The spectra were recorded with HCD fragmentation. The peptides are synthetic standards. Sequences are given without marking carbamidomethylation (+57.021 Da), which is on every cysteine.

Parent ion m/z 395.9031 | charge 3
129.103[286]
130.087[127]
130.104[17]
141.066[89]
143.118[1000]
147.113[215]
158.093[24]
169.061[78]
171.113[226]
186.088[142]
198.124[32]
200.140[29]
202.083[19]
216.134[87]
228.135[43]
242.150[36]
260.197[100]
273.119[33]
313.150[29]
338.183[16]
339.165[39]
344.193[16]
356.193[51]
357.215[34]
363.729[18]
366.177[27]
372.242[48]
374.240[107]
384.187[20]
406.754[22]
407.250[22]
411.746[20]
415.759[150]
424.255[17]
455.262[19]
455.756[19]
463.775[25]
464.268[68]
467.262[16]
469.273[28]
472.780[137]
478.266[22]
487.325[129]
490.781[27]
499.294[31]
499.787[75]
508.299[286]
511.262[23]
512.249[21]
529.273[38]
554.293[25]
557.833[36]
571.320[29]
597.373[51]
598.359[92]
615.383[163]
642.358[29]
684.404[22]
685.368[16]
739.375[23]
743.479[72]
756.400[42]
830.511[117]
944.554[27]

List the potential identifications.
AVANSKQLNIK
ID confidence: almost certain, 99%

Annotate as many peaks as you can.
129.103 [y1-H2O], 130.087 [y1-NH3], 130.104 [y1-H2O iso1], 143.118 [a2], 147.113 [y1], 158.093 [int(AN-CO)], 171.113 [b2], 186.088 [int(AN)], 198.124 [int(SK-H2O)], 200.140 [int(LN-CO)], 202.083 [int(NS)], 216.134 [int(SK)], 228.135 [int(LN)], 242.150 [b3], 260.197 [y2], 273.119 [int(ANS)], 338.183 [b4-H2O], 339.165 [b4-NH3], 344.193 [int(SKQ)], 356.193 [b4], 357.215 [y3-NH3], 363.729 [y6-NH3²⁺], 372.242 [y6²⁺], 374.240 [y3], 406.754 [y7-H2O²⁺], 407.250 [y7-NH3²⁺], 415.759 [y7²⁺], 463.775 [y8-H2O²⁺], 464.268 [y8-NH3²⁺], 472.780 [y8²⁺], 487.325 [y4], 499.294 [y9-H2O²⁺], 499.787 [y9-NH3²⁺], 508.299 [y9²⁺], 554.293 [b6-NH3], 557.833 [y10²⁺], 571.320 [b6], 598.359 [y5-NH3], 615.383 [y5], 743.479 [y6], 830.511 [y7], 944.554 [y8]

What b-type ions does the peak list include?
b2, b3, b4 and b6.

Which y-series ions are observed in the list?
y1, y2, y3, y4, y5, y6, y7, y8, y9 and y10.

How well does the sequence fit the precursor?
The calculated m/z is 395.9032, so the error is -0.2 ppm.